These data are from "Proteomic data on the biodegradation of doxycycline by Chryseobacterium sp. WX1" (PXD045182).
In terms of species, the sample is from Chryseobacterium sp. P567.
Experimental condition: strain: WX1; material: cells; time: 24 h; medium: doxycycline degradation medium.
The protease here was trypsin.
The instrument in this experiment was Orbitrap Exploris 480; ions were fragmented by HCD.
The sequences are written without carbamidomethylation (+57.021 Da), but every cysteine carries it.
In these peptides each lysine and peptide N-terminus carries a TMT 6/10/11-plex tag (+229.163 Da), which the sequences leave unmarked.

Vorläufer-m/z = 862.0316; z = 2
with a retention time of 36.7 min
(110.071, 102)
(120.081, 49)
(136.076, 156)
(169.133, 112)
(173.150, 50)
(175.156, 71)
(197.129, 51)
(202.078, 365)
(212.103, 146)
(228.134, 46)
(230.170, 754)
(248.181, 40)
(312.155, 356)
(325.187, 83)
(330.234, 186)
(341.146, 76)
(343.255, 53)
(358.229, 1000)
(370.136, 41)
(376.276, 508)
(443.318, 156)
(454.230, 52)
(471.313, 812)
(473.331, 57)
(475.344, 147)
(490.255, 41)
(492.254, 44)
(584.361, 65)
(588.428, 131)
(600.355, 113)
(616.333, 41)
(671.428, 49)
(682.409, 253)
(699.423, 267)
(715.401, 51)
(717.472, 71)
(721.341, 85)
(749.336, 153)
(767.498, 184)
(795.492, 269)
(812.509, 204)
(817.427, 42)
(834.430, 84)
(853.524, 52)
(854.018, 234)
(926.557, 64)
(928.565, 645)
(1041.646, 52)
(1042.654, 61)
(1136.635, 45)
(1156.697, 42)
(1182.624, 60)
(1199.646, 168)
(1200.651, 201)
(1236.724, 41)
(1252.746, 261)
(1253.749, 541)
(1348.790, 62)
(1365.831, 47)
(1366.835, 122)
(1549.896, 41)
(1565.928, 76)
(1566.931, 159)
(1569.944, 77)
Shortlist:
1) QLPNIPNELVK (99%)
Formula: C73[13C]8H137N17[15N]2O21; Calculated mass: 1722.0446 Da; Mass error: +2.4 ppm; Bonds covered: 8 of 10; Observed mass: 1722.049 Da; Peptide ends: one end was not made by the enzyme
Peak identities: 376.276 = y1+ | 475.344 = y2+ | 588.428 = y3+ | 717.472 = y4+ | 928.565 = y6+ | 1041.646 = y7+ | 1252.746 = y9+ | 1365.831 = y10+ | 358.229 = b1+ | 471.313 = b2+ | 682.409 = b4+ | 795.492 = b5+ | 330.234 = a1+ | 443.318 = a2+ | 767.498 = a5+ | 853.524 = p-NH3++ | 212.103 = int. PN | 228.134 = int. NI | 325.187 = int. LPN | 341.146 = int. PNE | 454.230 = int. IPNE | 230.170 = whole tag | 1042.654 = y7+ isotope